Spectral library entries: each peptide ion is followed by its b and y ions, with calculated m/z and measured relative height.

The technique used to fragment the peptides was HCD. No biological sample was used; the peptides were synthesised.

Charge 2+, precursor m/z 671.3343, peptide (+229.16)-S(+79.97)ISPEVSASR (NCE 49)
175.12 (100) <y1>
262.15 (13) <y2>
333.19 (13) <y3>
397.17 (16) <b1>
420.22 (15) <y4>
519.29 (33) <y5>
597.28 (3) <b3>
648.33 (6) <y6>
745.38 (18) <y7>
832.42 (8) <y8>
945.50 (5) <y9>

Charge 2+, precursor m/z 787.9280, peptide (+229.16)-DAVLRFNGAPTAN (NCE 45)
133.06 (31) <y1>
204.10 (12) <y2>
305.15 (6) <y3>
345.20 (67) <b1>
402.20 (18) <y4>
416.23 (66) <b2>
515.30 (100) <b3>
523.30 (5) <b7²⁺>
551.81 (15) <b8²⁺>
587.33 (8) <b9²⁺>
628.39 (39) <b4>
635.86 (4) <b10²⁺>
686.38 (2) <b11²⁺>
784.49 (2) <b5>
1045.60 (3) <b7>
1102.62 (3) <b8>
1230.66 (4) <y12>

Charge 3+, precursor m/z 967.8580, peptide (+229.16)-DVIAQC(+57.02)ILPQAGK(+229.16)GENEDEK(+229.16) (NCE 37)
345.20 (87) <b1>
376.28 (37) <y1>
444.27 (98) <b2>
505.32 (75) <y2>
557.35 (100) <b3>
620.35 (17) <y3>
628.39 (64) <b4>
703.88 (5) <y8²⁺>
732.39 (15) <y9²⁺>
749.39 (6) <y4>
756.45 (56) <b5>
767.91 (15) <y10²⁺>
831.94 (2) <y11²⁺>
863.43 (20) <y5>
880.46 (92) <y12²⁺>
916.48 (55) <b6>
927.04 (7) <b13²⁺>
937.01 (19) <y13²⁺>
955.55 (2) <b14²⁺>
992.47 (3) <y6>
993.55 (6) <y14²⁺>
1020.07 (2) <b15²⁺>
1029.56 (38) <b7>
1049.49 (22) <y7>
1073.56 (5) <y15²⁺>
1137.59 (4) <y16²⁺>
1141.61 (3) <b17²⁺>
1142.64 (33) <b8>
1173.11 (6) <y17²⁺>
1199.13 (4) <b18²⁺>
1229.65 (2) <y18²⁺>
1463.77 (7) <y9>
1534.81 (4) <y10>

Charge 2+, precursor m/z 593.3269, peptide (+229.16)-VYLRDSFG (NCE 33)
223.11 (31) <y2>
310.14 (4) <y3>
329.24 (40) <b1>
381.25 (29) <b4²⁺>
438.76 (100) <b5²⁺>
482.28 (27) <b6²⁺>
492.30 (24) <b2>
555.81 (28) <b7²⁺>
581.27 (7) <y5>
605.39 (27) <b3>
694.35 (8) <y6>
857.42 (43) <y7>

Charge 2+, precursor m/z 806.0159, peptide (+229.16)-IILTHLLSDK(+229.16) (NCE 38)
343.25 (97) <b1>
376.28 (100) <y1>
456.34 (79) <b2>
471.28 (5) <y6²⁺>
491.30 (16) <y2>
569.42 (57) <b3>
578.33 (42) <y3>
670.47 (48) <b4>
691.42 (49) <y4>
804.50 (32) <y5>
807.53 (31) <b5>
920.61 (32) <b6>
941.56 (34) <y6>
1033.70 (9) <b7>
1042.61 (31) <y7>
1155.69 (17) <y8>
1235.76 (14) <b9>
1268.78 (17) <y9>

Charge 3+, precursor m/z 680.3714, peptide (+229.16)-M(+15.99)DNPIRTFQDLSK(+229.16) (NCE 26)
492.23 (40) <b2>
576.39 (80) <y3>
732.36 (60) <b10²⁺>
774.44 (100) <y11²⁺>

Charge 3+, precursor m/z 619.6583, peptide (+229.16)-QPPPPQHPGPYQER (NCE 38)
175.12 (12) <y1>
304.16 (2) <y2>
346.67 (9) <y5²⁺>
358.23 (100) <b1>
375.18 (2) <y6²⁺>
423.71 (28) <y7²⁺>
432.22 (5) <y3>
455.28 (17) <b2>
492.24 (2) <y8²⁺>
506.28 (6) <b7²⁺>
552.33 (4) <b3>
595.28 (2) <y4>
604.79 (1) <y10²⁺>
653.32 (7) <y11²⁺>
692.34 (8) <y5>
701.85 (4) <y12²⁺>
749.36 (16) <y6>
750.37 (11) <y13²⁺>
846.41 (67) <y7>
874.50 (19) <b6>
983.47 (5) <y8>
1011.56 (1) <b7>
1111.53 (1) <y9>
1208.58 (4) <y10>
1305.63 (1) <y11>

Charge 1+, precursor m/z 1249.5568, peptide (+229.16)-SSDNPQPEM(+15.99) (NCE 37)
317.20 (8) <b1>
392.15 (21) <y3>
404.23 (7) <b2>
519.26 (100) <b3>
633.30 (76) <b4>
730.36 (28) <b5>
858.42 (57) <b6>
1084.51 (6) <b8>

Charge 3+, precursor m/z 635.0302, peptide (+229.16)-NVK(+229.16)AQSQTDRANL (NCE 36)
132.10 (3) <y1>
246.14 (9) <y2>
344.21 (40) <b1>
400.77 (45) <b3²⁺>
436.29 (34) <b4²⁺>
443.28 (22) <b2>
473.28 (84) <y4>
500.32 (77) <b5²⁺>
543.84 (29) <b6²⁺>
588.31 (9) <y5>
607.87 (57) <b7²⁺>
658.39 (26) <b8²⁺>
689.36 (14) <y6>
715.90 (100) <b9²⁺>
730.90 (30) <y11²⁺>
780.44 (26) <y12²⁺>
817.42 (40) <y7>
829.47 (9) <b11²⁺>
904.45 (27) <y8>
1032.51 (11) <y9>
1103.54 (19) <y10>

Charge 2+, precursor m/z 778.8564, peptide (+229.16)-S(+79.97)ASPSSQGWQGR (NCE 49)
175.12 (100) <y1>
232.14 (43) <y2>
360.20 (26) <y3>
397.17 (29) <b1>
546.28 (14) <y4>
555.24 (11) <b3>
603.30 (31) <y5>
731.36 (10) <y6>
818.39 (15) <y7>
905.42 (13) <y8>
1002.48 (22) <y9>

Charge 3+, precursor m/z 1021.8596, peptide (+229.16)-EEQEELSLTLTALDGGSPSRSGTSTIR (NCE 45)
175.12 (59) <y1>
288.20 (7) <y2>
359.21 (35) <b1>
389.25 (3) <y3>
439.25 (2) <y8²⁺>
476.28 (5) <y4>
488.26 (40) <b2>
531.29 (5) <y10²⁺>
577.33 (2) <y5>
616.31 (39) <b3>
631.83 (40) <y13²⁺>
634.35 (10) <y6>
689.34 (2) <y14²⁺>
721.38 (19) <y7>
745.36 (59) <b4>
781.40 (3) <y16²⁺>
874.40 (100) <b5>
888.47 (2) <y18²⁺>
987.48 (36) <b6>
1074.52 (32) <b7>
1095.59 (2) <y22²⁺>
1187.60 (5) <b8>
1215.61 (4) <b21²⁺>
1262.64 (3) <y13>
1288.65 (4) <b9>